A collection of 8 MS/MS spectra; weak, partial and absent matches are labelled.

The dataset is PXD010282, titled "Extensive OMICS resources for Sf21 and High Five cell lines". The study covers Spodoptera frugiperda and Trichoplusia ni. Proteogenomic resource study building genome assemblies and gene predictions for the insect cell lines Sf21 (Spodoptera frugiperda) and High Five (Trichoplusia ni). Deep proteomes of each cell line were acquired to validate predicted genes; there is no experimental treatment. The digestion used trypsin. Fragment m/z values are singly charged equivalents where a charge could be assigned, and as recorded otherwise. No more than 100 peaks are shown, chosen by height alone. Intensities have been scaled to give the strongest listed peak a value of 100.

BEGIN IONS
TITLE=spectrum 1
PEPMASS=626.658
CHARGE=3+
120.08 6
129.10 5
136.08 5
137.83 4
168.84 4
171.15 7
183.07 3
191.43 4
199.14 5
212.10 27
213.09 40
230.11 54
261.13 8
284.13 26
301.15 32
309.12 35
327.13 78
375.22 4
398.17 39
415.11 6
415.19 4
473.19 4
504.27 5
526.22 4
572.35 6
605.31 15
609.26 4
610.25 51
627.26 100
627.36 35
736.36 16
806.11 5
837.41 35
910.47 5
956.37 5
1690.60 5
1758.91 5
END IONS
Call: VVLM[Oxidation]LPDGSLTMTELDK (fairly high, 90%)
Molecular formula: C81H140N18O28S2
Monoisotopic mass: 1876.9526 Da
Explained intensity: 15%
Backbone bonds with an ion: 7 of 16
Observed mass: 1876.952 Da
Marked peaks: y7 at 837.41, y6 at 736.36, y5 at 605.31, a2 at 171.15, b5 at 572.35, y1-H2O at 129.10, b9-H2O at 910.47, y4 at 504.27, b2 at 199.14, y3 at 375.22

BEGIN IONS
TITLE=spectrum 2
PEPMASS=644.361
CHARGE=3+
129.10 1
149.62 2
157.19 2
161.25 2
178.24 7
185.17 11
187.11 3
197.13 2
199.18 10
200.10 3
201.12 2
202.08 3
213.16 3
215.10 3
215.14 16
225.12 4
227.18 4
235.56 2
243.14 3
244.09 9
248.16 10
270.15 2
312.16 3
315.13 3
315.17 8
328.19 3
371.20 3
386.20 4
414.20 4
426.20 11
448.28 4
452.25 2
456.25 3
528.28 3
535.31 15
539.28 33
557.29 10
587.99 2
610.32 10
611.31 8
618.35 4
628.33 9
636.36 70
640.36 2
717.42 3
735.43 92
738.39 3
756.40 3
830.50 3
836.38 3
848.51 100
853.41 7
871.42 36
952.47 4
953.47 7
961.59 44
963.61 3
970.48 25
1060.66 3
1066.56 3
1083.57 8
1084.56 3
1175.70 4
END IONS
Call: ELSNLAQDVIIVTSSLTK (high, 99%)
Molecular formula: C84H147N21O30
Monoisotopic mass: 1930.0623 Da
Explained intensity: 92%
Backbone bonds with an ion: 12 of 17
Observed mass: 1930.061 Da
Marked peaks: y8 at 848.51, y7 at 735.43, y6 at 636.36, y9 at 961.59, b8 at 871.42, b5-H2O at 539.28, b9 at 970.48, a2 at 215.14, y5 at 535.31, b4-H2O at 426.20, internal VI-CO at 185.17, y2 at 248.16, b6-H2O at 610.32, b5 at 557.29, internal II-CO at 199.18, internal QD at 244.09, b6 at 628.33, b10 at 1083.57, internal LSN at 315.17, b8-H2O at 853.41, b9-NH3 at 953.47, b2-H2O at 225.12, y4 at 448.28, b9-H2O at 952.47, internal II at 227.18, internal SNLA at 386.20, y11 at 1175.70, internal AQDV at 414.20, y6-H2O at 618.35, internal VI at 213.16, internal AQD at 315.13, y10 at 1060.66, internal SN at 202.08, b3-H2O at 312.16, b2 at 243.14, internal DV at 215.10, internal QDVI at 456.25, y8-H2O at 830.50, y7-H2O at 717.42, internal DV-CO at 187.11, internal AQ at 200.10, internal DVI at 328.19, internal LS at 201.12, y1-H2O at 129.10

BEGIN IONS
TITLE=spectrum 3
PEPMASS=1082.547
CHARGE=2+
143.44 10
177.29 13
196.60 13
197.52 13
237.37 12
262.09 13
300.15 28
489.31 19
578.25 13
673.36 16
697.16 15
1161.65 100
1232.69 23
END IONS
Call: DALM[Oxidation]NEELAPYIEAVLTQK (low, 60%)
Observed mass: 2163.079 Da
Marked peaks: y10 at 1161.65, b3 at 300.15, y11 at 1232.69, y4 at 489.31, internal M[Oxidation]N at 262.09

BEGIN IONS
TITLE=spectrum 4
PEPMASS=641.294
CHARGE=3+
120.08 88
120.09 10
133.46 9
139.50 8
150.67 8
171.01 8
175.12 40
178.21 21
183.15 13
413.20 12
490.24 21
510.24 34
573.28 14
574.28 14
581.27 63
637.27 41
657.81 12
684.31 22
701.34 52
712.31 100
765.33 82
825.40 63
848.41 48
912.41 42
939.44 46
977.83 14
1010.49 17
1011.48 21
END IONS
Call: ASDHVAMLNAFQM[Oxidation]WER (high, 99%)
Molecular formula: C83H124N24O25S2
Monoisotopic mass: 1920.8611 Da
Explained intensity: 78%
Backbone bonds with an ion: 10 of 15
Observed mass: 1920.860 Da
Marked peaks: b7 at 712.31, imm(F) at 120.08, y5 at 765.33, b6 at 581.27, b8 at 825.40, y5-CH4SO at 701.34, b9 at 939.44, y6 at 912.41, y4 at 637.27, y1 at 175.12, b5 at 510.24, a7 at 684.31, y3 at 490.24, y4-CH4SO at 573.28, b8^2 at 413.20

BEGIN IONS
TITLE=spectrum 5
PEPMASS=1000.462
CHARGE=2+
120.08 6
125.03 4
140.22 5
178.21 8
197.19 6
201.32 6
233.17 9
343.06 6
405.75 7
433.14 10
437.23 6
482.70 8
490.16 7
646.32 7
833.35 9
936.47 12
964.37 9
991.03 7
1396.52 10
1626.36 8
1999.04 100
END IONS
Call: M[Oxidation]TQDNQVMMADDIVFLI (low, 55%)
Observed mass: 1998.909 Da
Marked peaks: b12 at 1396.52, b8 at 964.37, b7 at 833.35, imm(F) at 120.08

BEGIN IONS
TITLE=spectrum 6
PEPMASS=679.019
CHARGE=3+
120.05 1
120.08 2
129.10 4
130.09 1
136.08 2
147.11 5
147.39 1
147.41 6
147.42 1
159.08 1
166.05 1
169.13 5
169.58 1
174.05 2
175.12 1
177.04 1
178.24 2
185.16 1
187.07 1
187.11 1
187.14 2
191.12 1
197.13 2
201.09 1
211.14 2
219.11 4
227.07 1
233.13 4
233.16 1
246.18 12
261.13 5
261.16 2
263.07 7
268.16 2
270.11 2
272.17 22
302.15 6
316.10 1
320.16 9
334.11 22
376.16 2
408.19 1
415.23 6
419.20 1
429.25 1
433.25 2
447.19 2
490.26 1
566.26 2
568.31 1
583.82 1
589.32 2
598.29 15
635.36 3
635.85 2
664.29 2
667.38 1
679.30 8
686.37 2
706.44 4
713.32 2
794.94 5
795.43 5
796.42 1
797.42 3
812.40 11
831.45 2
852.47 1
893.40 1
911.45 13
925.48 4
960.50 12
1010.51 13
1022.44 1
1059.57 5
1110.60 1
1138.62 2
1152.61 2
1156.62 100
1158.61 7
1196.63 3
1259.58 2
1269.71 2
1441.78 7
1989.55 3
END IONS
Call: ADM[Oxidation]LFATLPVENKVEDVK (high, 99%)
Molecular formula: C90H147N21O30S
Monoisotopic mass: 2034.0343 Da
Explained intensity: 59%
Backbone bonds with an ion: 13 of 17
Observed mass: 2034.035 Da
Marked peaks: y10 at 1156.62, b3 at 334.11, y8 at 960.50, y2 at 246.18, internal FAT at 320.16, y13 at 1441.78, internal DM[Oxidation] at 263.07, internal FAT-H2O at 302.15, y14^2 at 794.94, y9 at 1059.57, y1 at 147.11, internal M[Oxidation]L at 261.13, internal PV-CO at 169.13, internal FA at 219.11, internal M[Oxidation]L-CO at 233.13, y1-H2O at 129.10, y11^2 at 635.36, b3-CH4SO at 270.11, imm(F) at 120.08, y7 at 831.45, y10-H2O at 1138.62, y5 at 589.32, internal PV at 197.13, y11 at 1269.71, internal LP at 211.14, internal LFAT at 433.25, b4 at 447.19, internal DM[Oxidation]L at 376.16, b3-H2O at 316.10, b2 at 187.07, a4 at 419.20, y4 at 490.26, internal PVENK at 568.31, internal M[Oxidation]LF at 408.19, internal PVENKV at 667.38, y1-NH3 at 130.09, a2 at 159.08, internal FA-CO at 191.12

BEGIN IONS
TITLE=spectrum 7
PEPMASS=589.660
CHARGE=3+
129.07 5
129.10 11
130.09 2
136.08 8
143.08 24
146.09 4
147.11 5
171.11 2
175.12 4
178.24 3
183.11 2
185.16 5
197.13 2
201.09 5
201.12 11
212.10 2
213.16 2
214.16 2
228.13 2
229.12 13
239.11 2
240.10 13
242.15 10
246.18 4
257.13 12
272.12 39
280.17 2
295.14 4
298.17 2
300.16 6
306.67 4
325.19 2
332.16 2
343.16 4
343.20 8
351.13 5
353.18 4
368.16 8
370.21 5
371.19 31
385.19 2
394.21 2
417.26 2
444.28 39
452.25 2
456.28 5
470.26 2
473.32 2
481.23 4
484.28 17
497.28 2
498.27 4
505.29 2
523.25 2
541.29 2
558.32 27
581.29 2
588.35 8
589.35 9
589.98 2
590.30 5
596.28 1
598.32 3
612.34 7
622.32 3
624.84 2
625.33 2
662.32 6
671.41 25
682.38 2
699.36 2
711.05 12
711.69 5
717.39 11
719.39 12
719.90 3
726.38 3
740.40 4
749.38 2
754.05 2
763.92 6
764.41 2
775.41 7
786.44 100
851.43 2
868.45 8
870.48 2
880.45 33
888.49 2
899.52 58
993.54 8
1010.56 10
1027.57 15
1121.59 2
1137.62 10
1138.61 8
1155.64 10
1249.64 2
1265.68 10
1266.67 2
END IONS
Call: AAEVIQQQIDINPTVK (high, 99%)
Molecular formula: C77H131N21O26
Monoisotopic mass: 1765.9574 Da
Explained intensity: 69%
Backbone bonds with an ion: 13 of 15
Observed mass: 1765.958 Da
Marked peaks: y7 at 786.44, y8 at 899.52, y4 at 444.28, b3 at 272.12, b4 at 371.19, y5 at 558.32, y6 at 671.41, b2 at 143.08, b5 at 484.28, y9 at 1027.57, internal EV at 229.12, internal QQ at 257.13, y1-H2O at 129.10, internal TV at 201.12, internal IQ at 242.15, y9-NH3 at 1010.56, y11-H2O at 1265.68, y10 at 1155.64, y10-H2O at 1137.62, y10-NH3 at 1138.61, b8 at 868.45, b6 at 612.34, internal AEV at 300.16, internal IQQ at 370.21, a5 at 456.28, internal VI-CO at 185.16, internal AE at 201.09, y1 at 147.11, b7 at 740.40, y2 at 246.18, internal IQQQ at 498.27, b4-H2O at 353.18, internal DIN at 343.16, internal INP at 325.19, internal QQQ at 385.19, b8-NH3 at 851.43, internal PTV-H2O at 280.17, internal NP at 212.10, internal EVIQ at 470.26, internal IN at 228.13, y1-NH3 at 130.09, internal PTV at 298.17, internal VI at 213.16, internal IQ-CO at 214.16, y11-NH3 at 1266.67, internal TV-H2O at 183.11, y9-H2O^2 at 505.29

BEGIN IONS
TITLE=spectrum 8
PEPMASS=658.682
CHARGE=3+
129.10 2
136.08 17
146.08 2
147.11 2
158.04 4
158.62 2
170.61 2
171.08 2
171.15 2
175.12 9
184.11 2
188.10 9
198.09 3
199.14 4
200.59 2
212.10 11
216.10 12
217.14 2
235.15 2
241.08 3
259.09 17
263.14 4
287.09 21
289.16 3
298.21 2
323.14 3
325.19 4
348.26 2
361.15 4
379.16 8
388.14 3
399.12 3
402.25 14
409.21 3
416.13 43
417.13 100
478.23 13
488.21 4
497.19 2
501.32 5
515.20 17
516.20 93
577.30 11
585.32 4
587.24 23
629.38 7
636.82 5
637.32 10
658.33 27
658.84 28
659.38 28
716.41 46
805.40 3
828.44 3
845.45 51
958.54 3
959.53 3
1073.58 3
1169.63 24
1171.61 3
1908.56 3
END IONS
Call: NTYVVVEPNIESQVLNR (high, 99%)
Molecular formula: C86H140N24O29
Monoisotopic mass: 1973.0218 Da
Explained intensity: 34%
Backbone bonds with an ion: 13 of 16
Observed mass: 1973.024 Da
Marked peaks: y7 at 845.45, y6 at 716.41, y10 at 1169.63, imm(Y) at 136.08, y3 at 402.25, b4 at 478.23, b2 at 216.10, b5 at 577.30, y1 at 175.12, a2 at 188.10, b3 at 379.16, y5 at 629.38, y4 at 501.32, b3-H2O at 361.15, y10^2 at 585.32, internal PNI at 325.19, y2 at 289.16, y8 isotope at 959.53, y8 at 958.54, b7 at 805.40, b2-H2O at 198.09, internal VVV at 298.21